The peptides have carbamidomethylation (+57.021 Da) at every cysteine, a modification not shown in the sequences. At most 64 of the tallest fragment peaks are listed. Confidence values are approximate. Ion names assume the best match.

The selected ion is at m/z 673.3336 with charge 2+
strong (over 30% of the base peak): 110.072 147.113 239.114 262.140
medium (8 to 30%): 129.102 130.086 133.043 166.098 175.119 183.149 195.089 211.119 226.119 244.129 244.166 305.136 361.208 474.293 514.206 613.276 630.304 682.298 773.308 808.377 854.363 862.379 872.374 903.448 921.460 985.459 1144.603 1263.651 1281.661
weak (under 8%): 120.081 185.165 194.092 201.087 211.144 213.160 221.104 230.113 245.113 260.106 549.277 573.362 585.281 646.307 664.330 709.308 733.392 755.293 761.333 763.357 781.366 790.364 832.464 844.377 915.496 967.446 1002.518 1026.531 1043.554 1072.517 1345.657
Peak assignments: 147.113 (y1); 262.140 (y2); 361.208 (y3); 474.293 (y4); 573.362 (y5); 733.392 (y6); 832.464 (y7); 239.114 (b2); 514.206 (b4); 613.276 (b5); 773.308 (b6); 872.374 (b7); 985.459 (b8); 129.102 (y1-H2O); 130.086 (y1-NH3); 244.129 (y2-H2O); 245.113 (y2-NH3); 915.496 (y8-CH4SO); 1043.554 (y9-CH4SO); 1144.603 (y10-CH4SO); 221.104 (b2-H2O); 549.277 (b5-CH4SO); 709.308 (b6-CH4SO); 755.293 (b6-H2O); 808.377 (b7-CH4SO); 854.363 (b7-H2O); 921.460 (b8-CH4SO); 967.446 (b8-H2O); 211.119 (a2); 585.281 (a5); 844.377 (a7); 664.330 (p-H2O(2+)); 1345.657 (p); 185.165 (internal VL-CO); 213.160 (internal VL); 230.113 (internal TQ); 260.106 (internal VC); 110.072 (imm H); 133.043 (imm C(cam))
Candidates:
- HTQM[Oxidation]VCVLVDK (very high)
Formula: C56H96N16O18S2
Precursor mass error: -0.3 ppm
Share of listed intensity explained: 73%
From protein: Nuclear cap-binding protein subunit 1 (LOC118273997, A0A9R0ENQ1)
Organism: Spodoptera frugiperda
Neutral mass: 1344.653 Da

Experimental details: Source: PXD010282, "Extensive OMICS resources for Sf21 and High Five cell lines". The study covers Spodoptera frugiperda and Trichoplusia ni. Sample conditions: strain: Sf21; material: cells; extract: tryptic peptides, high pH reversed-phase prefractionated; method: MaxQuant Andromeda peak list, HCD FTMS. Protein digestion was performed with trypsin. The peak lists were processed by MaxQuant, which moves fragments of known charge to their 1+ m/z.